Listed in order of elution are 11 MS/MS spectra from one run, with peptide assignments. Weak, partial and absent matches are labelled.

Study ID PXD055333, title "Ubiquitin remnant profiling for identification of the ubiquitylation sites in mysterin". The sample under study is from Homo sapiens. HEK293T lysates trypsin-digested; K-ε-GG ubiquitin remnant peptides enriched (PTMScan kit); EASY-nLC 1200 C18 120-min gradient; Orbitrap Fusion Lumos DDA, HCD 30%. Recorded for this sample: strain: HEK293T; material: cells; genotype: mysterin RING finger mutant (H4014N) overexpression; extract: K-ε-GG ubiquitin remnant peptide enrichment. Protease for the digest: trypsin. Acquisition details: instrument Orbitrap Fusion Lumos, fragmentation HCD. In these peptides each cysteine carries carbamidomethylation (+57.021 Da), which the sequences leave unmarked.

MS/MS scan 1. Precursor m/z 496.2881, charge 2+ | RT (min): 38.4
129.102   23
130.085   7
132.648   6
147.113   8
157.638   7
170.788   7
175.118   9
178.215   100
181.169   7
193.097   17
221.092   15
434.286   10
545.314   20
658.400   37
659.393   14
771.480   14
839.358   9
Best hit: GYIIQK[GG]R [very likely]
Theoretical neutral mass: 990.5611 Da; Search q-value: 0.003; Source protein: Ribosome quality control complex subunit NEMF (NEMF, O60524); Protein's organism: Homo sapiens
Peaks accounted for:
m/z 658.400: y4
m/z 545.314: y3
m/z 193.097: a2
m/z 221.092: b2
m/z 771.480: y5
m/z 175.118: y1

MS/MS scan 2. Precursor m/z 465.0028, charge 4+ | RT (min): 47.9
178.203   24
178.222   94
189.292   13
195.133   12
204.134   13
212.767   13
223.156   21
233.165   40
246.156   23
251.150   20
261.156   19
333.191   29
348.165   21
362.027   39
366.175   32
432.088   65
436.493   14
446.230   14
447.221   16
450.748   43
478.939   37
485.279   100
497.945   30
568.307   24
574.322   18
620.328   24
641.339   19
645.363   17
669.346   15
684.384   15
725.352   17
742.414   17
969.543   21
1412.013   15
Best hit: HLDPIRENLGK[GG]HWK [toss-up]
Peaks accounted for:
m/z 366.175: b3
m/z 497.945: y11(3+)
m/z 333.191: y2
m/z 223.156: a2
m/z 348.165: b3-H2O
m/z 251.150: b2
m/z 641.339: y9(2+)

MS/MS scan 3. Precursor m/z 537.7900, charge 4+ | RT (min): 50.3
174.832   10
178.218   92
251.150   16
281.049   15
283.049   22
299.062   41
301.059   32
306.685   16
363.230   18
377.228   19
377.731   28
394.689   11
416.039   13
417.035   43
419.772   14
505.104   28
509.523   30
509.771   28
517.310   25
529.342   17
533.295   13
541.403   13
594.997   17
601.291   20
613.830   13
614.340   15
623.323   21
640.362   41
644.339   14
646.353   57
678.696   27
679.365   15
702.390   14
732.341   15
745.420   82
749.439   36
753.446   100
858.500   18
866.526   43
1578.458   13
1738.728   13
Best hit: unassigned

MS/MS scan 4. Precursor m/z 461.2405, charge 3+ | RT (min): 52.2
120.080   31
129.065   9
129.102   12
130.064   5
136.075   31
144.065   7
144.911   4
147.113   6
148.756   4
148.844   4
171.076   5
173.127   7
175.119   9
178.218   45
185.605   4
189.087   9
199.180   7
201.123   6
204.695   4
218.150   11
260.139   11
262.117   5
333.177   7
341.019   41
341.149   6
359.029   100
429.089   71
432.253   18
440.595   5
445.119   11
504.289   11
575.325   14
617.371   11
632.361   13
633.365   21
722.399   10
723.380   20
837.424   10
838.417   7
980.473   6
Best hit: no peptide assigned

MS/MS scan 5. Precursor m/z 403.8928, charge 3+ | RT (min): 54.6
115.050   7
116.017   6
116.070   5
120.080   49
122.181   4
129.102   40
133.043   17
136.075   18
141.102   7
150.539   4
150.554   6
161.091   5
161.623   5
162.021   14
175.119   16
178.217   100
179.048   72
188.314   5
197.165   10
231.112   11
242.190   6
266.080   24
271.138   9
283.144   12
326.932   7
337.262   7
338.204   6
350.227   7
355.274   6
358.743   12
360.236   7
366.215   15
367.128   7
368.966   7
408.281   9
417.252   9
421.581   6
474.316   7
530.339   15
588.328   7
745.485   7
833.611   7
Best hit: none found

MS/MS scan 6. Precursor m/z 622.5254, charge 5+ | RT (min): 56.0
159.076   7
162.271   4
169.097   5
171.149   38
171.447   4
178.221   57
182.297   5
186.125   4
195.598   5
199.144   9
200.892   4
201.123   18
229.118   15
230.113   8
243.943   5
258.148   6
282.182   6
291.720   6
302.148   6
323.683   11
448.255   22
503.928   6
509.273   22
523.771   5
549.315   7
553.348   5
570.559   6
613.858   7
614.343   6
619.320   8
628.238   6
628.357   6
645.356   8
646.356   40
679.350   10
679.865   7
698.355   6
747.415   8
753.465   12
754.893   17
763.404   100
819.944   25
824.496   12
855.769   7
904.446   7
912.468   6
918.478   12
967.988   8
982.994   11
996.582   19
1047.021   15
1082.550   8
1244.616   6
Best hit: no peptide assigned

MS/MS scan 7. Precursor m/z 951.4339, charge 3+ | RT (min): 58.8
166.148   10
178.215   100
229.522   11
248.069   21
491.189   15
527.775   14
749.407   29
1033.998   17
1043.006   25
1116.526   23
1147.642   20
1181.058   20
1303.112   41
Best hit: no confident match

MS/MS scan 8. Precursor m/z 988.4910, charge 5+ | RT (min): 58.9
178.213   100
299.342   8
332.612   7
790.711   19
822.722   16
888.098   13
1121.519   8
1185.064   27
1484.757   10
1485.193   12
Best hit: not identified

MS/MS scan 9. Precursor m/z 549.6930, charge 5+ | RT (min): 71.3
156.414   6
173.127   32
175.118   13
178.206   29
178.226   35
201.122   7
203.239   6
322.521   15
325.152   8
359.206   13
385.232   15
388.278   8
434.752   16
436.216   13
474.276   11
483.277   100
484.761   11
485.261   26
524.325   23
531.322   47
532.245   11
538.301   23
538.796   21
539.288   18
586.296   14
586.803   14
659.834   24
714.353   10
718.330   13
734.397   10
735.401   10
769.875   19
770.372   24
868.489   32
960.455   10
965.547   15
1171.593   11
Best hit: K[GG]LKDDQTLDFYGIQPGSTVHVLR [likely] or KLK[GG]DDQTLDFYGIQPGSTVHVLR [long shot]
The peaks do not settle the modification site.
Source protein: Ubiquitin-like protein 7 (UBL7, Q96S82); Protein's organism: Homo sapiens
Peaks accounted for, taking the likeliest candidate:
m/z 483.277: y9(2+)
m/z 868.489: y8
m/z 173.127: internal TV-CO
m/z 770.372: b12(2+) 13C
m/z 659.834: b10(2+)
m/z 524.325: y4
m/z 538.301: y10-H2O(2+)
m/z 538.796: y10-NH3(2+)
m/z 769.875: b12(2+)
m/z 434.752: y8(2+)
m/z 322.521: y9(3+)
m/z 965.547: y9
m/z 586.803: b9(2+) 13C
m/z 586.296: b9(2+)
m/z 175.118: y1
m/z 474.276: y9-H2O(2+)
m/z 1171.593: b9
m/z 201.122: internal TV

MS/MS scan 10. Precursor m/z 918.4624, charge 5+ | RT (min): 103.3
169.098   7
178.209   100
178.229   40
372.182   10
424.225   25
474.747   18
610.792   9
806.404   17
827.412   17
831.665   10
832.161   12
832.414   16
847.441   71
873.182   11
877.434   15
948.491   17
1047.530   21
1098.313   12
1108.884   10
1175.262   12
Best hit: unassigned

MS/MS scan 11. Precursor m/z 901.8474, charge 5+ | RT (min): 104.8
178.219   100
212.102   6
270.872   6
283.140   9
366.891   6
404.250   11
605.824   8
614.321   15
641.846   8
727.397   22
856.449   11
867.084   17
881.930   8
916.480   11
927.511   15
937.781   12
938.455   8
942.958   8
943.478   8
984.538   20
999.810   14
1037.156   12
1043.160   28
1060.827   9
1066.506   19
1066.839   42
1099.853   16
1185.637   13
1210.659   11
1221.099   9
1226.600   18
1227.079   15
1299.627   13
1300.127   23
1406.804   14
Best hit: unknown